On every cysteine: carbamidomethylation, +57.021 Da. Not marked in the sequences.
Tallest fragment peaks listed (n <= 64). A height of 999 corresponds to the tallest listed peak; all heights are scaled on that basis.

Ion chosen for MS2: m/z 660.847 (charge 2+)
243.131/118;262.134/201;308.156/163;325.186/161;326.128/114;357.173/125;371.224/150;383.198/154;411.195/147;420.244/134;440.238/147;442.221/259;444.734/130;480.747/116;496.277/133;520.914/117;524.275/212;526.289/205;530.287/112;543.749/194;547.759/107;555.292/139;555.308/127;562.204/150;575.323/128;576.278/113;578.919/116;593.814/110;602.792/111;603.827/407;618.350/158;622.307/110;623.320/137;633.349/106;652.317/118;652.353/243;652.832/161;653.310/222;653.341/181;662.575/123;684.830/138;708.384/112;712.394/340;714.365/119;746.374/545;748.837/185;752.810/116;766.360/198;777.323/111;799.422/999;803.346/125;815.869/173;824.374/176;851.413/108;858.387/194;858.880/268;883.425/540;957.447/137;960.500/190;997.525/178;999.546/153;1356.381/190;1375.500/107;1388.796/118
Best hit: NPLLHAWQVDK
Match probability: 0.99
Modified residues: none | Matched intensity: 27% | Measured neutral mass: 1319.679 Da | Residues the ladder does not order: A6-Q8, D10-K11
Assigned peaks: [(262.134, "y2"), (746.374, "y6"), (883.425, "y7"), (442.221, "y7^2"), (555.308, "y9^2"), (603.827, "y10^2"), (325.186, "b3"), (575.323, "b5"), (960.500, "b8"), (480.747, "b8^2"), (530.287, "b9^2"), (308.156, "b3-NH3"), (652.353, "precursor-NH3^2")]

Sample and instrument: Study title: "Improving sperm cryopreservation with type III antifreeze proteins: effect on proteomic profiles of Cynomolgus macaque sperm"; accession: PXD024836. Sample details: organism: Macaca fascicularis; material: sperm. Digested with trypsin. Acquisition was done on timsTOF Pro.